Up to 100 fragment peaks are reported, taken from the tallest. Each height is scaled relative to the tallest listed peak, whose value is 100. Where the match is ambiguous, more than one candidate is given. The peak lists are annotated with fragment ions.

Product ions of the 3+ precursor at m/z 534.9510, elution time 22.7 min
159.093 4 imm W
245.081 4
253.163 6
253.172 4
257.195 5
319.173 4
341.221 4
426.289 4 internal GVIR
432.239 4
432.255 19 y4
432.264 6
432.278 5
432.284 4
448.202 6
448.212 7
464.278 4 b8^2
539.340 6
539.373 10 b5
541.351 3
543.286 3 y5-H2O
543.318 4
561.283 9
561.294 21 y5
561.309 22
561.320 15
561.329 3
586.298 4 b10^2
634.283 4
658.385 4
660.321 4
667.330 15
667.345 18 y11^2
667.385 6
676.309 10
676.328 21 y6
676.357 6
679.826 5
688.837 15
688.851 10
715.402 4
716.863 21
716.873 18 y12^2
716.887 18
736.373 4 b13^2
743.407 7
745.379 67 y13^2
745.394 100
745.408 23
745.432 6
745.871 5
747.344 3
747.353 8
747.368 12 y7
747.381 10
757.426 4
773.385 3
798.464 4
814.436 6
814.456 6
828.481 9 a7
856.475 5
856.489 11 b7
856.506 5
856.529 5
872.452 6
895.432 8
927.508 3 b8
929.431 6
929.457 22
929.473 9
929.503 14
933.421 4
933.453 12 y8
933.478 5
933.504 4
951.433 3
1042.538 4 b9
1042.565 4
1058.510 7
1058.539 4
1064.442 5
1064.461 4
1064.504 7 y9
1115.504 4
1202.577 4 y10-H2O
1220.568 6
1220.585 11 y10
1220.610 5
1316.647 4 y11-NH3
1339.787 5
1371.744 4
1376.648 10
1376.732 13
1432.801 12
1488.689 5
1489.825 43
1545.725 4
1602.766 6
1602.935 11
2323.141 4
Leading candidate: IGVIRMWADEGSRL
Est. probability: 99%
PTMs: none
Elemental formula: C70H115N21O20S
Precursor mass error: -2.3 ppm
Explained intensity: 29%
Bonds covered: 11 of 13
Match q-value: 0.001
Source protein: Neuropilin and tolloid-like protein 2 (NETO2, Q8NC67)
Precursor neutral mass: 1601.831 Da
Order taken from the database: G11-R13

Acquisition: The biological source of the sample is Homo sapiens. HLA-DQ-bound peptides were purified with an HLA-DQ-specific antibody from 16 HLA-homozygous B lymphoblastoid cell lines covering 14 frequent HLA-DQ molecules. The data were used to train and evaluate a peptide presentation predictor and to test whether trans-only HLA-DQ alpha/beta variants contribute to the HLA-DQ immunopeptidome. Each cell line's eluate was fractionated by reversed-phase HPLC, and each fraction was run separately. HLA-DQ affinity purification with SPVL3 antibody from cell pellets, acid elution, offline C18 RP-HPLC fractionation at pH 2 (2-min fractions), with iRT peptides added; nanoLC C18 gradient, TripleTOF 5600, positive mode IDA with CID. The sample: run type: fraction series; strain: IHW09004; material: HLA-homozygous B lymphoblastoid cells; medium: RPMI with 15% fetal bovine serum and sodium pyruvate; extract: HLA-DQ-bound peptides (SPVL3 antibody affinity eluate); fraction: RP-HPLC fraction 24. Digestion: none; peptides measured without protease treatment. Analysis was carried out on TripleTOF 5600.